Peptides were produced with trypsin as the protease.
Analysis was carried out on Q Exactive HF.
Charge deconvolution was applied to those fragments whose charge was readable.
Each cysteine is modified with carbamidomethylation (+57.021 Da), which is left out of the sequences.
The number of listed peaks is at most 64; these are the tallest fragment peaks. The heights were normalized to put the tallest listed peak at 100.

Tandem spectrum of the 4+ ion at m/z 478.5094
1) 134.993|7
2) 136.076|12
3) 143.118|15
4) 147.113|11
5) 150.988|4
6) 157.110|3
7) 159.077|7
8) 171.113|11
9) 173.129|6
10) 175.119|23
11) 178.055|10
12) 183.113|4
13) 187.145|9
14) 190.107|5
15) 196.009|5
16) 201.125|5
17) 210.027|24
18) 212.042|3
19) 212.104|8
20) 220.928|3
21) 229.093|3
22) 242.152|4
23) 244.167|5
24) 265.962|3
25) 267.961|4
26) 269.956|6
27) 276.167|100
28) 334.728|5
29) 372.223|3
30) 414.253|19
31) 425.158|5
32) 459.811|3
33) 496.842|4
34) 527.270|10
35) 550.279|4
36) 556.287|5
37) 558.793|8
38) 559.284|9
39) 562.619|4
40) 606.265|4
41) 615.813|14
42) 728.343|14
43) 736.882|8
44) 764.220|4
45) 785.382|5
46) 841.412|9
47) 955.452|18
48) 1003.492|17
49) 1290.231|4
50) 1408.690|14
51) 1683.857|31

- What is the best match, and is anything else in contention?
  VKPNNKNISSNRPADTR
Certainty: 99%

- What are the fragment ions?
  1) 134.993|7 ?
2) 136.076|12 ?
3) 143.118|15 ?
4) 147.113|11 ?
5) 150.988|4 ?
6) 157.110|3 y1-H2O
7) 159.077|7 ?
8) 171.113|11 ?
9) 173.129|6 internal IS-CO
10) 175.119|23 y1
11) 178.055|10 ?
12) 183.113|4 internal IS-H2O
13) 187.145|9 ?
14) 190.107|5 ?
15) 196.009|5 ?
16) 201.125|5 internal IS
17) 210.027|24 ?
18) 212.042|3 ?
19) 212.104|8 internal PN
20) 220.928|3 ?
21) 229.093|3 internal NN
22) 242.152|4 ?
23) 244.167|5 ?
24) 265.962|3 ?
25) 267.961|4 ?
26) 269.956|6 ?
27) 276.167|100 y2
28) 334.728|5 ?
29) 372.223|3 ?
30) 414.253|19 ?
31) 425.158|5 ?
32) 459.811|3 ?
33) 496.842|4 ?
34) 527.270|10 ?
35) 550.279|4 y10-NH3++
36) 556.287|5 ?
37) 558.793|8 y10++
38) 559.284|9 y5
39) 562.619|4 ?
40) 606.265|4 ?
41) 615.813|14 y11++
42) 728.343|14 ?
43) 736.882|8 y13++
44) 764.220|4 ?
45) 785.382|5 ?
46) 841.412|9 ?
47) 955.452|18 ?
48) 1003.492|17 y9
49) 1290.231|4 ?
50) 1408.690|14 ?
51) 1683.857|31 y15

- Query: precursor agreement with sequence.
  Referenced to the computed m/z of 478.5093, the error is +0.1 ppm.

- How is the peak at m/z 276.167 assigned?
  m/z 276.167, ion y2, the last 2 residues (TR), charge 1+.

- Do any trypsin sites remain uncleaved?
  The missed-cleavage count is 1, with no cut after K6.

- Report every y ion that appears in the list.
  y1, y2, y5, y9, y10, y11, y13 and y15.